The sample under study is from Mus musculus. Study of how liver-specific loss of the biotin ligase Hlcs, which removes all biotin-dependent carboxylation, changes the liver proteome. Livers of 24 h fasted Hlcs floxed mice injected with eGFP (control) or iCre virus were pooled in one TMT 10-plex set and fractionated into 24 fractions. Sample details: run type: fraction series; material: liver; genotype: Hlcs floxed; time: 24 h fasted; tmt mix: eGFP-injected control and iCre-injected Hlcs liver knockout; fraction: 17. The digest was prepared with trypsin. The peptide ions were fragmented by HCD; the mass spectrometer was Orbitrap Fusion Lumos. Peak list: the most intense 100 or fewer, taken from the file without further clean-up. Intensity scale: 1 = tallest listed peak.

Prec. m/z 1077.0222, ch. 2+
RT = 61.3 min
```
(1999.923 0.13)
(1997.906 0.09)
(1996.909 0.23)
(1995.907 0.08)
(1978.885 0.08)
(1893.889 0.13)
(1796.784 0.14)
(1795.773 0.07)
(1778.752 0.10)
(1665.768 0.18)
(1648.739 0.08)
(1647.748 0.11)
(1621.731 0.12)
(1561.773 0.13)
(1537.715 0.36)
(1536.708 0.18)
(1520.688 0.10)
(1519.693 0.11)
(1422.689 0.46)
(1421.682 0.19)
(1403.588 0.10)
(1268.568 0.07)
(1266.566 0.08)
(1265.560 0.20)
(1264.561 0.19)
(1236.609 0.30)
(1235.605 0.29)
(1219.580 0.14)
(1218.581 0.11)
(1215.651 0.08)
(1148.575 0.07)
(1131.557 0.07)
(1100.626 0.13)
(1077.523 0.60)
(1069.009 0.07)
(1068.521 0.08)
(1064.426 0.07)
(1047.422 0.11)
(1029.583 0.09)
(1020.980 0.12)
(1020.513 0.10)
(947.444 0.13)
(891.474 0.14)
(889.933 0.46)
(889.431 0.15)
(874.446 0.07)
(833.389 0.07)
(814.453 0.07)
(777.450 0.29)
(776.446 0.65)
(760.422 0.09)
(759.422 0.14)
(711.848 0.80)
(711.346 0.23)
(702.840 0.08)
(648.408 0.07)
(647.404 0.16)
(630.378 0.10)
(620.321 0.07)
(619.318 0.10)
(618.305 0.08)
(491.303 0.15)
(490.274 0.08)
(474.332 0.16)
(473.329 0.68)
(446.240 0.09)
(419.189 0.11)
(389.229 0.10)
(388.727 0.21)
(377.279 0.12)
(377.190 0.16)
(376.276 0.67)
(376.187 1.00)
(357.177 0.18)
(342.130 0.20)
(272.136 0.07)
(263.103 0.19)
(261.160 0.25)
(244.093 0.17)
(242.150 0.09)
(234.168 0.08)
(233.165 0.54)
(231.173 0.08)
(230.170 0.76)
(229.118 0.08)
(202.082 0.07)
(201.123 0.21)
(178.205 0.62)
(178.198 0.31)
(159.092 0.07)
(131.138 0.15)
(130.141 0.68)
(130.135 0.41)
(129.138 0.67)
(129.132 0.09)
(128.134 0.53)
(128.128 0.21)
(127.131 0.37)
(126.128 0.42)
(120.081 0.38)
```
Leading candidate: IFDLQDWSQEDERDK(tmt)
Match confidence: 99%
Competing matches: none found
Mods: a TMT 6/10/11-plex tag on K15
Calculated mass: 2152.0276 Da
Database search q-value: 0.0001
Protein: Succinate--CoA ligase [ADP-forming] subunit beta, mitochondrial (Sucla2, Q9Z2I9)
Organism: Mus musculus
What each peak is: 120.081 imm F, 126.128 reporter ion, 127.131 reporter ion, 128.128 reporter ion, 128.134 reporter ion, 129.132 reporter ion, 129.138 reporter ion, 130.135 reporter ion, 130.141 reporter ion, 131.138 reporter ion, 159.092 imm W, 230.170 intact tag, 231.173 intact tag+i, 233.165 a2, 234.168 a2+i, 261.160 b2, 357.177 int. DLQ, 376.187 b3, 376.276 y1, 377.190 b3+i, 377.279 y1+i, 491.303 y2, 618.305 y8(2+), 630.378 y3-NH3, 647.404 y3, 648.408 y3+i, 702.840 y9-NH3(2+), 711.346 y9(2+), 759.422 y4-NH3, 760.422 y4-NH3+i, 776.446 y4, 777.450 y4+i, 874.446 y5-NH3, 889.431 y12(2+), 891.474 y5, 1020.513 y6, 1131.557 y7-NH3, 1148.575 y7, 1218.581 y8-NH3, 1219.580 y8-NH3+i, 1235.605 y8, 1236.609 y8+i, 1421.682 y9, 1519.693 y10-NH3, 1520.688 y10-NH3+i, 1536.708 y10, 1647.748 y11-NH3, 1648.739 y11-NH3+i